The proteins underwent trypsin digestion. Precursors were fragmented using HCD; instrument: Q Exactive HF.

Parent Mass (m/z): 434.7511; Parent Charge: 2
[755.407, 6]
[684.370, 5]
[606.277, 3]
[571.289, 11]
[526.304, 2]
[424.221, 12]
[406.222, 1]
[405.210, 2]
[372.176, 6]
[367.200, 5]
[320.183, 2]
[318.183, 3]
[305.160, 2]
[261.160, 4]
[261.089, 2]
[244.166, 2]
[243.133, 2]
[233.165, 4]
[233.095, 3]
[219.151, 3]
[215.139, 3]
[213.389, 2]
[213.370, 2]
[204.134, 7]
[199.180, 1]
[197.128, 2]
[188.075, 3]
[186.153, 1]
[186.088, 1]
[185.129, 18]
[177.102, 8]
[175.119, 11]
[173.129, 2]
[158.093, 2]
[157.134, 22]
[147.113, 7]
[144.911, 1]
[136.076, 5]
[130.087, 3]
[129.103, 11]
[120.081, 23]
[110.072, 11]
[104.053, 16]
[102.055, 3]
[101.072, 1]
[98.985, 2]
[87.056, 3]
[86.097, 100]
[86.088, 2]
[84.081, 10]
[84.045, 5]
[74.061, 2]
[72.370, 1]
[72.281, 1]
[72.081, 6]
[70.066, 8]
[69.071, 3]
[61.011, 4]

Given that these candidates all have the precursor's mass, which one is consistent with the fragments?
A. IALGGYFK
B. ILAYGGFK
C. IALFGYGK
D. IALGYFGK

Best fit: C
In terms of matched b and y ions, the counts are 5 for A, 3 for B, 8 for C and 6 for D.

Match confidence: almost certain
Peak labels: y1 = 147.113, y2 = 204.134, y3 = 367.200, y4 = 424.221, y5 = 571.289, y6 = 684.370, y7 = 755.407, b2 = 185.129, y1-H2O = 129.103, y1-NH3 = 130.087, a2 = 157.134, LF-CO internal = 233.165, LF internal = 261.160, LFG internal = 318.183, Imm-K-NH3 = 84.081, Imm-L/I = 86.097, Imm-F = 120.081, Imm-Y = 136.076